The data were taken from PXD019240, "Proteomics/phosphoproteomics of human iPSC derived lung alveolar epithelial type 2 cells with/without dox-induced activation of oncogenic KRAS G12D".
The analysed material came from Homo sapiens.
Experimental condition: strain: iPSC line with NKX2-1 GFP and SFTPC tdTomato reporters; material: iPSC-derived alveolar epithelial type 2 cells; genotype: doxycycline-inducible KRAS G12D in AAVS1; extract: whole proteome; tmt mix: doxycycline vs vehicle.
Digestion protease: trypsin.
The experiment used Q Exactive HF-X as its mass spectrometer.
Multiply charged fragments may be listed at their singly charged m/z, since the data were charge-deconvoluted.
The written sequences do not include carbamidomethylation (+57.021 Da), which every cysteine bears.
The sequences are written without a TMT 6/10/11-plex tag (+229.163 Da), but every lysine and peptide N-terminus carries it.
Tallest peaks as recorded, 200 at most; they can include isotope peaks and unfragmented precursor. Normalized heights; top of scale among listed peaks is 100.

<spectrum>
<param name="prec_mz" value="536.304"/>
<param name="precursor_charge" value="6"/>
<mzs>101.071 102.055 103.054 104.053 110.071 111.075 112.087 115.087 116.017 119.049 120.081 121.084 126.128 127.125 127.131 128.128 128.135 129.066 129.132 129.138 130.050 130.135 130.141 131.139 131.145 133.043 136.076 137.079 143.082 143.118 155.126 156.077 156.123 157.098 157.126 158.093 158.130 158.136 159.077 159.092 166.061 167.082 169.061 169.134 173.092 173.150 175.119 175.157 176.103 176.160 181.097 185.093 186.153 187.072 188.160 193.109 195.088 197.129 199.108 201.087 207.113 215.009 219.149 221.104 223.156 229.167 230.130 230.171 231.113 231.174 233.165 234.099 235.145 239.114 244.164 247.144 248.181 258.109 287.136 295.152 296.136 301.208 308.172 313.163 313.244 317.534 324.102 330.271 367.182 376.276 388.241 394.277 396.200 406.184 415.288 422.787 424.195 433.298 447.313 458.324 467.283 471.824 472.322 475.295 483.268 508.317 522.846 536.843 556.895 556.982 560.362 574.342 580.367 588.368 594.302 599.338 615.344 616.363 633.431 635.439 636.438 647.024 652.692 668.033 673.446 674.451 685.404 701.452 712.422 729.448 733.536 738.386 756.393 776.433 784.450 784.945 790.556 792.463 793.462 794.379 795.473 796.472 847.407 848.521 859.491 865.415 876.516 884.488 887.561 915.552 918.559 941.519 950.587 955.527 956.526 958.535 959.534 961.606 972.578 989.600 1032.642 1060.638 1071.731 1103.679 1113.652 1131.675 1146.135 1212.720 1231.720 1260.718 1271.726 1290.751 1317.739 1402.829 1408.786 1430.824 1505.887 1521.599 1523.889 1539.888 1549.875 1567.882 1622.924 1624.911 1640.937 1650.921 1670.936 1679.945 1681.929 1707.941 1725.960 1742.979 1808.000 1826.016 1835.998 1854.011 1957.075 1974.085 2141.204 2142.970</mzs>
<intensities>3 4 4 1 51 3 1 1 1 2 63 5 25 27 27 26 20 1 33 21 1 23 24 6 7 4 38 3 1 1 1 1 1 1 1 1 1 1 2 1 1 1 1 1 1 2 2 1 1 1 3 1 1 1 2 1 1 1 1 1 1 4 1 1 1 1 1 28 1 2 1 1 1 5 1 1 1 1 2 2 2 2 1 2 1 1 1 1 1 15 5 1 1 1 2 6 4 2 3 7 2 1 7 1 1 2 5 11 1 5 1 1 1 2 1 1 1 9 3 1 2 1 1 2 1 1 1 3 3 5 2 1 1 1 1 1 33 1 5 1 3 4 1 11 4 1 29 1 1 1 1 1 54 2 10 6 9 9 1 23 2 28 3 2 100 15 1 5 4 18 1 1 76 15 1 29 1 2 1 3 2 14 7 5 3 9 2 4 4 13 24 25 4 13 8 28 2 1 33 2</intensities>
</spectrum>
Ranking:
1) RTELFIAAEGIHTGQFVYCGKK, secure
Mods: only the fixed ones; Matched intensity: 79%; Backbone bonds with an ion: 20 of 21; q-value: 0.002; Source protein: Large ribosomal subunit protein uL2 (RPL8, P62917); Position in protein: 72-93; Stretches of unproven order: R1-T2
Peaks accounted for: {"101.071": "imm(Q)", "102.055": "imm(E)", "110.071": "imm(H)", "111.075": "imm(H) M+1", "112.087": "imm(R-NH3)", "115.087": "internal AA-CO", "120.081": "imm(F)", "121.084": "imm(F) M+1", "126.128": "reporter", "127.125": "reporter", "127.131": "reporter", "128.128": "reporter", "128.135": "reporter", "129.132": "reporter", "129.138": "reporter", "130.135": "reporter", "130.141": "reporter", "131.139": "reporter", "131.145": "reporter", "133.043": "imm(C(cam))", "136.076": "imm(Y)", "137.079": "imm(Y) M+1", "143.082": "internal AA", "159.077": "internal TG", "169.061": "internal EG-H2O", "173.092": "internal AE-CO", "187.072": "internal EG", "201.087": "internal AE", "219.149": "internal FV-CO", "221.104": "internal HT-H2O", "230.171": "whole tag", "231.174": "whole tag M+1", "239.114": "internal HT", "244.164": "b2++", "247.144": "internal FV", "258.109": "internal AEG", "287.136": "internal TGQ", "296.136": "internal HTG", "308.172": "internal GIH", "317.534": "y4+++", "324.102": "internal YC", "376.276": "y1", "415.288": "internal GK", "424.195": "internal HTGQ", "467.283": "y4-NH3++", "556.982": "b13+++", "588.368": "a3", "599.338": "b3-NH3", "616.363": "b3", "701.452": "a4", "712.422": "b4-NH3", "729.448": "b4", "733.536": "y2", "738.386": "internal YCGK", "784.450": "b12++", "784.945": "b12++ M+1", "790.556": "y3", "848.521": "a5", "859.491": "b5-NH3", "876.516": "b5", "950.587": "y4", "961.606": "a6", "972.578": "b6-NH3", "989.600": "b6", "1032.642": "a7", "1060.638": "b7", "1103.679": "a8", "1113.652": "y5", "1131.675": "b8", "1212.720": "y6", "1260.718": "b9", "1317.739": "b10", "1402.829": "a11", "1430.824": "b11", "1539.888": "a12", "1549.875": "b12-H2O", "1567.882": "b12", "1650.921": "b13-H2O", "1707.941": "b14-H2O", "1725.960": "b14", "1826.016": "a15", "1835.998": "b15-H2O", "1854.011": "b15"}